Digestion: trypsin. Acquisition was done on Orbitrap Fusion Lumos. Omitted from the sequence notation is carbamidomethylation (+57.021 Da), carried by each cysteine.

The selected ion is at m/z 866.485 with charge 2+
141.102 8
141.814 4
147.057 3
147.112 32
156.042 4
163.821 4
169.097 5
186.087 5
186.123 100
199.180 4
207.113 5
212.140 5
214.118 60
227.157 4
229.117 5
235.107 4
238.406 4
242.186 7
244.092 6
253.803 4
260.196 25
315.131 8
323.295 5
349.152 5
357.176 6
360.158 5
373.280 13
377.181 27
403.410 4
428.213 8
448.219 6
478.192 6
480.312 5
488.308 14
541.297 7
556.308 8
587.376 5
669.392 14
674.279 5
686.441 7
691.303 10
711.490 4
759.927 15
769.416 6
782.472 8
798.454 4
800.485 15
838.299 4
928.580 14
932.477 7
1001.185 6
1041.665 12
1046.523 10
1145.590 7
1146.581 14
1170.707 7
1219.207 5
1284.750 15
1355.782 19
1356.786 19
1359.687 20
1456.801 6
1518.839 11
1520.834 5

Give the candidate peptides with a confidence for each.
  NVYANELKNVVDIIK (0.99)

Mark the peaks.
y1 at 147.112; internal AN at 186.087; a2 at 186.123; internal YA-28 at 207.113; b2 at 214.118; internal DI at 229.117; internal YA at 235.107; y2-18 at 242.186; internal NE at 244.092; y2 at 260.196; internal ANE at 315.131; internal YAN at 349.152; internal NEL at 357.176; b3-17 at 360.158; y3 at 373.280; b3 at 377.181; internal ANEL at 428.213; b4 at 448.219; internal YANE at 478.192; y4 at 488.308; y5 at 587.376; y12-18^2 at 669.392; b6-17 at 674.279; y6 at 686.441; b6 at 691.303; y13^2 at 759.927; y7-18 at 782.472; y7 at 800.485; y8 at 928.580; b8 at 932.477; y9 at 1041.665; b9 at 1046.523; b10 at 1145.590; y10 at 1170.707; y11 at 1284.750; y12 at 1355.782; y12 iso1 at 1356.786; b12 at 1359.687; y13 at 1518.839

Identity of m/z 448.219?
Peak at m/z 448.219, assigned b4: the first 4 residues (NVYA), charge 1+.

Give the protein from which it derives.
RagB/SusD domain protein (Fjoh_4561, A5FB55), residues 96 to 110.

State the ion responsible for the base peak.
The ion a2 gives the peak at m/z 186.123; it corresponds to the first 2 residues (NV), charge 1+, minus CO.